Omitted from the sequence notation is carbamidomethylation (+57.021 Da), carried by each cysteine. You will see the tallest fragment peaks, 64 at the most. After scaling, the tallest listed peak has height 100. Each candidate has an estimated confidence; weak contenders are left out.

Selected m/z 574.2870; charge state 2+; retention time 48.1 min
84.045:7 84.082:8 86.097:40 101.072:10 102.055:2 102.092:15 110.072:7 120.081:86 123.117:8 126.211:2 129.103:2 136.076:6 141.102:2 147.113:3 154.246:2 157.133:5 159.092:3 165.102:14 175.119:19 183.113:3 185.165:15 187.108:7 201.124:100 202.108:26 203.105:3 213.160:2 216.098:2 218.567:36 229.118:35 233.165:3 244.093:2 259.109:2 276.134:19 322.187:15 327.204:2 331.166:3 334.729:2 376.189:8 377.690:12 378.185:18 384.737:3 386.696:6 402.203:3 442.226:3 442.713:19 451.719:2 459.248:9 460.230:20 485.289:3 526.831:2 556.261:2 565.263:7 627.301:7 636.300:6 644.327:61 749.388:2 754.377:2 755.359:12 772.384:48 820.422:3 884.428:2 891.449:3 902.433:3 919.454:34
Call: DLFQANHFR
How sure: very high
Runners-up: none in contention
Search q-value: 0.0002
Neutral mass: 1146.559 Da
Peak labels:
84.045 7 imm(Q-NH3)
84.082 8 unassigned
86.097 40 imm(L/I)
101.072 10 imm(Q)
102.055 2 unassigned
102.092 15 unassigned
110.072 7 imm(H)
120.081 86 imm(F)
123.117 8 unassigned
126.211 2 unassigned
129.103 2 unassigned
136.076 6 unassigned
141.102 2 unassigned
147.113 3 unassigned
154.246 2 unassigned
157.133 5 unassigned
159.092 3 unassigned
165.102 14 unassigned
175.119 19 y1
183.113 3 unassigned
185.165 15 unassigned
187.108 7 unassigned
201.124 100 a2
202.108 26 unassigned
203.105 3 unassigned
213.160 2 unassigned
216.098 2 unassigned
218.567 36 unassigned
229.118 35 b2
233.165 3 unassigned
244.093 2 unassigned
259.109 2 unassigned
276.134 19 internal FQ
322.187 15 y2
327.204 2 unassigned
331.166 3 unassigned
334.729 2 unassigned
376.189 8 b3
377.690 12 unassigned
378.185 18 y6-NH3 2+
384.737 3 unassigned
386.696 6 y6 2+
402.203 3 unassigned
442.226 3 unassigned
442.713 19 unassigned
451.719 2 y7-NH3 2+
459.248 9 y3
460.230 20 y7 2+
485.289 3 unassigned
526.831 2 unassigned
556.261 2 y4-NH3
565.263 7 unassigned
627.301 7 y5-NH3
636.300 6 unassigned
644.327 61 y5
749.388 2 unassigned
754.377 2 unassigned
755.359 12 y6-NH3
772.384 48 y6
820.422 3 unassigned
884.428 2 unassigned
891.449 3 unassigned
902.433 3 y7-NH3
919.454 34 y7

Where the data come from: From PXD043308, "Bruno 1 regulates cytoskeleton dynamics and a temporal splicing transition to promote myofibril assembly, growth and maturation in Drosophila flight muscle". Species of origin: Drosophila melanogaster. Conditions of this sample: material: flight muscle. The digesting enzyme was trypsin. Acquisition details: instrument Q Exactive HF, fragmentation HCD.